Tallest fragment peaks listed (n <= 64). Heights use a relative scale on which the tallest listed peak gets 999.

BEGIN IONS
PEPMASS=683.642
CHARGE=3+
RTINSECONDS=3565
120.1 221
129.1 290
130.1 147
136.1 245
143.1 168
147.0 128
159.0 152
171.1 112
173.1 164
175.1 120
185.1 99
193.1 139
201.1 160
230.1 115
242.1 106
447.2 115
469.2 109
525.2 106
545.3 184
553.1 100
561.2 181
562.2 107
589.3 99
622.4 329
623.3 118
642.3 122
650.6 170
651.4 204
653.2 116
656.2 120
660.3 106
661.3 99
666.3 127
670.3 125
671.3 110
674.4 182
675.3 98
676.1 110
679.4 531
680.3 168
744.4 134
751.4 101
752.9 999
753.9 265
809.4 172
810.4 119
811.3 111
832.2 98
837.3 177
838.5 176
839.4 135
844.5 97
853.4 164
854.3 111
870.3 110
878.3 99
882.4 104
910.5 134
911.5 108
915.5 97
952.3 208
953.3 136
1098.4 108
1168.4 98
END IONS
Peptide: GGDDSIFGGPGHDYLNGGTGR - 99%
Formula: C86H125N27O32 | Calculated mass: 2047.8984 Da | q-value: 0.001 | From protein: Calcium-binding protein (A0A913XUA3)
Annotation: 120.1 (imm(F)), 136.1 (imm(Y)), 175.1 (y1), 230.1 (b3), 447.2 (y5), 545.3 (y10++ or b6), 561.2 (y6), 622.4 (y12++), 656.2 (y7-H2O), 674.4 (y7), 675.3 (y7 isotope), 679.4 (y14++), 752.9 (y15++), 809.4 (y16++), 837.3 (y8), 910.5 (y18++), 952.3 (y9), 953.3 (y9 isotope)

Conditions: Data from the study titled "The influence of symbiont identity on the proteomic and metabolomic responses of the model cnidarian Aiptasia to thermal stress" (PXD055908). The sample material stems from Exaiptasia diaphana. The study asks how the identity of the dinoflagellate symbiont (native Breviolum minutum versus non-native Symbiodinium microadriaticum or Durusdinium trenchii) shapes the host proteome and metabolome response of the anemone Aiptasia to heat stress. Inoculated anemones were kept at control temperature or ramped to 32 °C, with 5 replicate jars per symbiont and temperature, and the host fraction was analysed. Recorded for this sample: material: host tissue fraction (symbionts removed). Proteins were proteolysed with trypsin. The instrument was Orbitrap Fusion Lumos, and the fragmentation method was HCD. MS2 resolution: low (0.5 m/z tolerance).